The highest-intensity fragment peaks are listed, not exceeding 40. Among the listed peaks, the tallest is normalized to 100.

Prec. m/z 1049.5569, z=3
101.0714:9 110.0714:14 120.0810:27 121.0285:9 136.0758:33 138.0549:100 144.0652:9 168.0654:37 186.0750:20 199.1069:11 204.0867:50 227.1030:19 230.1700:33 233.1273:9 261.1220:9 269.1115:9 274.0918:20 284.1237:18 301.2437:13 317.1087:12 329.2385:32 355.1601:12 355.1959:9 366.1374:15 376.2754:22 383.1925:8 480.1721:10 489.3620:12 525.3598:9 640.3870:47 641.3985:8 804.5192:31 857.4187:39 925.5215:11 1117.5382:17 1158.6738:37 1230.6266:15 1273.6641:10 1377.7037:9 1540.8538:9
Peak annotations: imm. Q (101.0714), imm. F (120.0810), imm. Y (136.0758), tag ion (230.1700), GPE internal (284.1237), PEQ internal (355.1601), y1 (376.2754), PEGV internal (383.1925), y2 (489.3620), y5 (804.5192), b7 (857.4187), b9 (1117.5382), y8 (1158.6738), b10 (1230.6266), b11 (1377.7037), y12 (1540.8538)
Peptide candidates:
#1 (tmt)-GAGPESEPYIFQTPEGVPEQPAFLK(tmt) (90%)
Modified residues: a TMT 6/10/11-plex tag on the N-terminus and a TMT 6/10/11-plex tag on K25; Molecular formula: C140[13C]8H222N30[15N]2O43; Theoretical neutral mass: 3145.6378 Da; Precursor error: +3.5 ppm; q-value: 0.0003; Neutral mass: 3145.649 Da; Order not shown by the fragments: G1-E7, P8-Y9, Q12-T13, P14-V17, P18-Q20, P21-F23

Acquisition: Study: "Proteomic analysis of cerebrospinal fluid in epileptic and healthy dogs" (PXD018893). The sample derives from Canis lupus familiaris. CSF proteins (35 µg) reduced, alkylated, acetone-precipitated, trypsin-digested, TMT sixplex labelled with pooled internal standard; nanoLC on 50 cm PepMap C18, 120 min gradient, Q Exactive Plus positive mode DDA Top8 with HCD. Conditions of this sample: material: cerebrospinal fluid. The proteins underwent trypsin digestion. Analysis was carried out on Q Exactive Plus.